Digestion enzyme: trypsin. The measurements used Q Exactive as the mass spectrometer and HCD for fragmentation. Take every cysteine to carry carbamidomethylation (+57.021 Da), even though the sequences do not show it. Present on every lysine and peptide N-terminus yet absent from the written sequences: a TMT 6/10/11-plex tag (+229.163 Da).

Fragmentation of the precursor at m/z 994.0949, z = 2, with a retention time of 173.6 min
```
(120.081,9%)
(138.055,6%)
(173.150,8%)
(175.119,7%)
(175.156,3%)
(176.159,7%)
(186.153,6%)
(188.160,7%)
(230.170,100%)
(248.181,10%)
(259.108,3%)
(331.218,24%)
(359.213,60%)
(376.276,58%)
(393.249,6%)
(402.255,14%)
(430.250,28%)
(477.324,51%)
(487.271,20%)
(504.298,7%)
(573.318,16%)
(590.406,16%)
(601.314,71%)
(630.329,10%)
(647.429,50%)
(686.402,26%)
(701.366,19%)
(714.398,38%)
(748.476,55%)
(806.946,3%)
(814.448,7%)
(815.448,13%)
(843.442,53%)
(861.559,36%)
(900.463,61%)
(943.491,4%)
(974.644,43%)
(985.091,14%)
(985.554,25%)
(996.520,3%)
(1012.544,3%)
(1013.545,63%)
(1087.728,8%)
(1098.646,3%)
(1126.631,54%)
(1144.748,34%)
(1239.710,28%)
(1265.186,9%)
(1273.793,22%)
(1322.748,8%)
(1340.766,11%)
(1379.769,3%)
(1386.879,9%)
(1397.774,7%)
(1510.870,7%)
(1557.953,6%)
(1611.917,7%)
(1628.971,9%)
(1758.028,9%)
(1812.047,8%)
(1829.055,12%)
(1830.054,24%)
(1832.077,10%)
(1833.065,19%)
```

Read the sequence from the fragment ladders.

The precursor is at m/z 994.0949, its charge is 2+, and its neutral mass is 1986.175 Da.

y series read C-terminus first; origin at water plus a proton (19.018):
y1 376.276: +357.258 = K(+229.16)
y2 477.324: +101.048 = T
y3 590.406: +113.082 = L/I
y4 647.429: +57.023 = G
y5 748.476: +101.047 = T
y6 861.559: +113.083 = L/I
y7 974.644: +113.085 = L/I
y8 1087.728: +113.084 = L/I
y9 1144.748: +57.020 = G
y10 1273.793: +129.045 = E
y11 1386.879: +113.086 = L/I
y13 1557.953: +171.074 = maybe G + N; order not shown
y14 1628.971: +71.018 = A
From the last y ion to the intact peptide (MH+): 358.21 = E with the terminal +229.16

b ladder (N-terminus first), start = proton (1.007):
b1 359.213: +358.206 = E with the terminal +229.16
b2 430.250: +71.037 = A
b3 487.271: +57.021 = G
b4 601.314: +114.043 = N
b5 714.398: +113.084 = L/I
b6 843.442: +129.044 = E
b7 900.463: +57.021 = G
b8 1013.545: +113.082 = L/I
b9 1126.631: +113.086 = L/I
b10 1239.710: +113.079 = L/I
b11 1340.766: +101.056 = T
b12 1397.774: +57.008 = G
b13 1510.870: +113.096 = L/I
b14 1611.917: +101.047 = T
Gap between the last b ion and the whole peptide (MH+, less water): 357.25 = K(+229.16)

Spectrum assigned to EAGNLEGILLTGLTK (calc. 1986.177 Da). Note that the steps do not separate L from I.

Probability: 99%
Ions assigned: 230.17 cleaved tag, 601.31 b4, 1013.55 b8, 900.46 b7, 359.21 b1, 376.28 y1, 748.48 y5, 1126.63 b9, 843.44 b6, 477.32 y2, 647.43 y4, 974.64 y7, 714.40 b5, 861.56 y6, 1144.75 y9, 430.25 b2, 1239.71 b10, 686.40 a5, 985.55 a8, 331.22 a1, 1273.79 y10, 487.27 b3, 573.32 a4, 590.41 y3, 985.09 parent-H2O^2+, 402.26 a2, 815.45 a6, 1340.77 b11, 1386.88 y11, 1628.97 y14, 1087.73 y8, 1322.75 b11-H2O, 1510.87 b13, 1397.77 b12, 1611.92 b14, 1557.95 y13, 996.52 b8-NH3, 1379.77 b12-H2O